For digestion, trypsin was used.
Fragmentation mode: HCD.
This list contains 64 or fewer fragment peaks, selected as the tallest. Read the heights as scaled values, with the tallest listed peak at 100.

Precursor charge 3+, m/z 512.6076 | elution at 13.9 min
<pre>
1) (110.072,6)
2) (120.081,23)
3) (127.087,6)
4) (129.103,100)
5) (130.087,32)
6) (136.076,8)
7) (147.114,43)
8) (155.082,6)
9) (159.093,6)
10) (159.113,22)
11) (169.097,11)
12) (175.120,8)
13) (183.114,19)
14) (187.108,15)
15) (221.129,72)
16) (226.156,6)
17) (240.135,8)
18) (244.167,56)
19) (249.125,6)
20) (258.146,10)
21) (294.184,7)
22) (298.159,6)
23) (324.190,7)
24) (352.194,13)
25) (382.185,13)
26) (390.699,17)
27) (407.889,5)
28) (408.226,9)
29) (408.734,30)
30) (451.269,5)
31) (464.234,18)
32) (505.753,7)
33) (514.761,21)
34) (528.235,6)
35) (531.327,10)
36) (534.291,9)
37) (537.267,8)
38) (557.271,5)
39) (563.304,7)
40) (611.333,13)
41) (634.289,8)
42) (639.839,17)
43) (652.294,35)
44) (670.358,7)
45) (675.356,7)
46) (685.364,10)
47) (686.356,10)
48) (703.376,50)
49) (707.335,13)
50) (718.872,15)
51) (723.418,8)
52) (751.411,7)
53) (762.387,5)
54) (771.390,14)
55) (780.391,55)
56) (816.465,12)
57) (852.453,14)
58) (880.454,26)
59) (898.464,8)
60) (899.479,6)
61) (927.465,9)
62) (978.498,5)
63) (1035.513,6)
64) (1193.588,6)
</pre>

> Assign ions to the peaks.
[(129.103, "y1-H2O"), (130.087, "y1-NH3"), (147.114, "y1"), (159.113, "a2"), (169.097, "b2-H2O"), (187.108, "b2"), (226.156, "y2-H2O"), (240.135, "b3-H2O"), (244.167, "y2"), (258.146, "b3"), (451.269, "int. PGPAK"), (528.235, "int. PETAE"), (534.291, "y10(2+)"), (611.333, "y12(2+)"), (639.839, "y13(2+)"), (675.356, "y14(2+)"), (686.356, "b15-H2O(2+)"), (718.872, "y15(2+)"), (771.390, "y7"), (899.479, "y8")]

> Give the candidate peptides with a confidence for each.
* VSAGPGPAKPETAEPK (99%)

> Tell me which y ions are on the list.
y1, y2, y7, y8, y10, y12, y13, y14 and y15.

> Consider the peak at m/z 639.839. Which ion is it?
Assignment for m/z 639.839: y13(2+), i.e. the last 13 residues (GPGPAKPETAEPK), charge 2+.